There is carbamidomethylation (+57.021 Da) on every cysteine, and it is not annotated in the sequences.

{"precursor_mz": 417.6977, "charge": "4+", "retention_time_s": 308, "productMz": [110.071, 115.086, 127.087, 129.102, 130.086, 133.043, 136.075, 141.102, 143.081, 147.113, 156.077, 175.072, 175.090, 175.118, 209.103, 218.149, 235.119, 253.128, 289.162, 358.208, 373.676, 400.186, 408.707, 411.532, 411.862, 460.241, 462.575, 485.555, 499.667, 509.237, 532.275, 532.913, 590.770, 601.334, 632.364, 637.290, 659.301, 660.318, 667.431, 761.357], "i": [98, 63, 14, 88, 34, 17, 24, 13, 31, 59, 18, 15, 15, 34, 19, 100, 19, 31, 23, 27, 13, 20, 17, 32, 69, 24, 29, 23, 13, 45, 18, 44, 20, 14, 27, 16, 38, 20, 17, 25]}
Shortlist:
- AAAHHYGAQCDKPNK - 99%
PTMs: only the fixed ones
Theoretical neutral mass: 1666.7634 Da
Error: -1.0 ppm
Intensity explained: 53%
Bonds covered: 10 of 14
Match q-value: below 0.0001
Residues whose order the peaks leave open: G7-Q9, D11-K12, P13-N14
Fragment assignments: imm(H) at 110.071, y1-H2O at 129.102, a2 at 115.086, y1 at 147.113, y9++ at 509.237, y14+++ at 532.913, y11++ at 659.301, y1-NH3 at 130.086, b2 at 143.081, y3 at 358.208, y6 at 761.357, imm(Y) at 136.075, y12+++ at 485.555, y10++ at 590.770, internal AH at 209.103, imm(C(cam)) at 133.043, y5 at 601.334

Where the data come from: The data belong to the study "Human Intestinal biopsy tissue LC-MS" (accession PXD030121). Sample from Homo sapiens. Conditions of this sample: material: colon biopsy tissue; clinical group: severe ulcerative colitis; treatment: none (no infliximab history). Protease for the digest: trypsin. Acquisition: HCD on Orbitrap Exploris 480.